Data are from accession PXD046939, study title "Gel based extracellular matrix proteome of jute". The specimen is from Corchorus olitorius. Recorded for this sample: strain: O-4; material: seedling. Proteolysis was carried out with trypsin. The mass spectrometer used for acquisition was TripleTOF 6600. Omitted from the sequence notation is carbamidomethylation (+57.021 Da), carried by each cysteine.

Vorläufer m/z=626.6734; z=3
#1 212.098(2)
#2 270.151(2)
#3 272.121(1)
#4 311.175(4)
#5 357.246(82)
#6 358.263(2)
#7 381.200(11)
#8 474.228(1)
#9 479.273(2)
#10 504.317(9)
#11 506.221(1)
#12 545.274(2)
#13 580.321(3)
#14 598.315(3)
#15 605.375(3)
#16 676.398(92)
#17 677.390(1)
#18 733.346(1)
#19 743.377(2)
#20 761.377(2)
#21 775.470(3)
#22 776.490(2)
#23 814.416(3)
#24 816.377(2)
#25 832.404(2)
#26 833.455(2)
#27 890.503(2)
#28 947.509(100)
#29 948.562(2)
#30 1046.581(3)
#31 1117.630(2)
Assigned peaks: 357.246 = y3 +PLK, 504.317 = y4 +F, 605.375 = y5 +T, 676.398 = y6 +A, 775.470 = y7 +V, 890.503 = y8 +D, 947.509 = y9 +G, 1046.581 = y10 +V, 1117.630 = y11 +A, 598.315 = b6, 761.377 = b7 +Y, 832.404 = b8 +A, 270.151 = b3-H2O, 580.321 = b6-H2O, 743.377 = b7-H2O, 814.416 = b8-H2O, 212.098 = internal PN, 272.121 = internal VGD, 311.175 = internal VPN, 474.228 = internal PNVY, 545.274 = internal PNVYA, 677.390 = y6 iso1
Match: TSVPNVYAVGDVATFPLK
Confidence: firm, 99%
Lower-ranked matches: n/a
Modified residues: none | Formula: C87H136N20O26 | Monoisotopic mass: 1876.9935 Da | Precursor error: +2.6 ppm | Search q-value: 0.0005 | Residues the ladder does not order: T1-V6, P16-K18